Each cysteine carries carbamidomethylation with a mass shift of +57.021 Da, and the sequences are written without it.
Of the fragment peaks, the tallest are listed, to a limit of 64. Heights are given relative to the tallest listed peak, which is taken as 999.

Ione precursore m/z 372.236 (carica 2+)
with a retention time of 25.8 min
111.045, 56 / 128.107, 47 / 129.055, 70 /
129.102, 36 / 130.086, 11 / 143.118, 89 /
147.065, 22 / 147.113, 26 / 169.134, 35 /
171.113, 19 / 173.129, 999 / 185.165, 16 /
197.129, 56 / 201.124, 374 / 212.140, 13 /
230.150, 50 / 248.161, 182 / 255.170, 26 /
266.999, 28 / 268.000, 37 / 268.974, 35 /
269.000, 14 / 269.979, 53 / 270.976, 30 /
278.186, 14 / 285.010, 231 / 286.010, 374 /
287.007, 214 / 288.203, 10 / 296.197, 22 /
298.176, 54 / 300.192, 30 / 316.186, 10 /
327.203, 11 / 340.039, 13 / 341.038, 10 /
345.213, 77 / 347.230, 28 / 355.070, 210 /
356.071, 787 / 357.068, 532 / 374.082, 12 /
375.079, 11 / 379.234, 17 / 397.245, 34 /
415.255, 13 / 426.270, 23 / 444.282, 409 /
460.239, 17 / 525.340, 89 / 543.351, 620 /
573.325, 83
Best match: SIVPVTK
ID confidence: 0.85
Next best: TVVPVTK 0.10
The evidence is split between these peptides.
Modifications: none
Chemical formula: C34H62N8O10
Theoretical neutral mass: 742.4589 Da
Bond coverage: 5 of 6
Source protein: Krev interaction trapped protein 1 (KRIT1, O00522)
Location: 583-589
Organism: Homo sapiens
Order not shown by the fragments: S1-I2
Interpreted peaks, assuming the first: y1-18 = 129.102, y1-17 = 130.086, y1 = 147.113, internal-VP-28 = 169.134, a2 = 173.129, internal-VP = 197.129, b2 = 201.124, y2-18 = 230.150, y2 = 248.161, internal-VPV = 296.197, internal-PVT = 298.176, b3 = 300.192, y3 = 347.230, b4-18 = 379.234, b4 = 397.245, y4-18 = 426.270, y4 = 444.282, y5-18 = 525.340, y5 = 543.351

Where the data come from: This one is from Homo sapiens. Digest: trypsin. Peptide fragmentation: HCD.